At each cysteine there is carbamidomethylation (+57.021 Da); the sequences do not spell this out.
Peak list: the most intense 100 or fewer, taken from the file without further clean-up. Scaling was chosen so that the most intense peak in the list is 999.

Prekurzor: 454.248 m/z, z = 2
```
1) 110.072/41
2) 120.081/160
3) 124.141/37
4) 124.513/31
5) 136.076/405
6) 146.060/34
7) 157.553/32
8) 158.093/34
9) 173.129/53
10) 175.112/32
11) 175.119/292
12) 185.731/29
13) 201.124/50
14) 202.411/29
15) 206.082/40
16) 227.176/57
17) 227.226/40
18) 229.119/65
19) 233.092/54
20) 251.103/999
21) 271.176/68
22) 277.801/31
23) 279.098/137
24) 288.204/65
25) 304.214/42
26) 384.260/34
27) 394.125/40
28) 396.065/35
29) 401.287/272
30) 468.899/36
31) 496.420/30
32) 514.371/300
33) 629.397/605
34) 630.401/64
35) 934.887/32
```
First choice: DYDLLLR [0.99]
Formula: C41H66N10O13
Matched intensity: 81%
Protein: Laminin subunit beta-2 (LAMB2, P55268)
Residues: 620-626
Species: Homo sapiens
Measured neutral mass: 906.481 Da
Specificity: one end was not made by the enzyme
Peaks accounted for: 251.103 is a(2) | 629.397 is y(5) | 136.076 is imm(Y) | 514.371 is y(4) | 175.119 is y(1) | 401.287 is y(3) | 279.098 is b(2) | 271.176 is y(2)-NH3 | 288.204 is y(2) | 229.119 is internal DL | 630.401 is y(5) iso1 | 227.176 is internal LL | 201.124 is internal DL-CO | 394.125 is b(3) | 158.093 is y(1)-NH3 | 384.260 is y(3)-NH3

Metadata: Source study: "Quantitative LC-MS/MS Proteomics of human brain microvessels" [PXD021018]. The sample comes from Homo sapiens. Experimental condition: material: brain microvessels; extract: tryptic peptides (FASP). Proteins were proteolysed with trypsin. Fragmentation: HCD; instrument: Q Exactive HF.